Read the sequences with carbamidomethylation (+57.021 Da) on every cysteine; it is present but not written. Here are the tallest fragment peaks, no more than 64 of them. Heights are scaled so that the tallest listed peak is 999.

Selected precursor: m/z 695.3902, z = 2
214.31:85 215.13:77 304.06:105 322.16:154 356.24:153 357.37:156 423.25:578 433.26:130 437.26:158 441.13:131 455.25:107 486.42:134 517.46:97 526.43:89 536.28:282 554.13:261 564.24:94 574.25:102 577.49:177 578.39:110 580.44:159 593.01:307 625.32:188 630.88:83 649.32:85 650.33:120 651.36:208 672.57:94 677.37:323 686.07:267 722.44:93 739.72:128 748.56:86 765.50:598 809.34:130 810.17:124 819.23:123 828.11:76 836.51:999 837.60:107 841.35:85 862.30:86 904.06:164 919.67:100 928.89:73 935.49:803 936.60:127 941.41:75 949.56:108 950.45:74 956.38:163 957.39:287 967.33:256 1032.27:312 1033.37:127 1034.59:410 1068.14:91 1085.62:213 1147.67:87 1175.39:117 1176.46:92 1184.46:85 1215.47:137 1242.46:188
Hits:
1. EIIVVANDITFR [almost certain]
Precursor mass error: -0.4 ppm
Matched intensity: 45%
Bond coverage: 10 of 11
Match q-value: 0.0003
Protein match: Acetyl-CoA carboxylase 2 (ACC2, B9FK36)
Position in protein: 1672-1683
Residues the ladder does not order: F11-R12
Fragment assignments:
214.31 85 n/a
215.13 77 n/a
304.06 105 n/a
322.16 154 y_2
356.24 153 b_3
357.37 156 n/a
423.25 578 y_3
433.26 130 n/a
437.26 158 b_4-H2O
441.13 131 n/a
455.25 107 b_4
486.42 134 n/a
517.46 97 n/a
526.43 89 a_5
536.28 282 y_4
554.13 261 n/a
564.24 94 n/a
574.25 102 n/a
577.49 177 n/a
578.39 110 n/a
580.44 159 n/a
593.01 307 n/a
625.32 188 b_6
630.88 83 y_11 2+
649.32 85 n/a
650.33 120 n/a
651.36 208 y_5
672.57 94 n/a
677.37 323 n/a
686.07 267 n/a
722.44 93 b_7-NH3
739.72 128 n/a
748.56 86 n/a
765.50 598 y_6
809.34 130 n/a
810.17 124 n/a
819.23 123 n/a
828.11 76 n/a
836.51 999 y_7
837.60 107 y_7 isotope
841.35 85 n/a
862.30 86 n/a
904.06 164 n/a
919.67 100 n/a
928.89 73 n/a
935.49 803 y_8
936.60 127 y_8 isotope
941.41 75 n/a
949.56 108 b_9-H2O
950.45 74 n/a
956.38 163 n/a
957.39 287 n/a
967.33 256 n/a
1032.27 312 n/a
1033.37 127 n/a
1034.59 410 y_9
1068.14 91 n/a
1085.62 213 n/a
1147.67 87 y_10
1175.39 117 n/a
1176.46 92 n/a
1184.46 85 n/a
1215.47 137 n/a
1242.46 188 n/a

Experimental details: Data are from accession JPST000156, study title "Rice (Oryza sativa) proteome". Organism: Oryza sativa. Sample conditions: material: undifferentiated cultured cells; extract: tryptic digest. Proteolytic enzyme: trypsin. These spectra were measured on LTQ Orbitrap. Fragment m/z values are accurate only to about 0.5.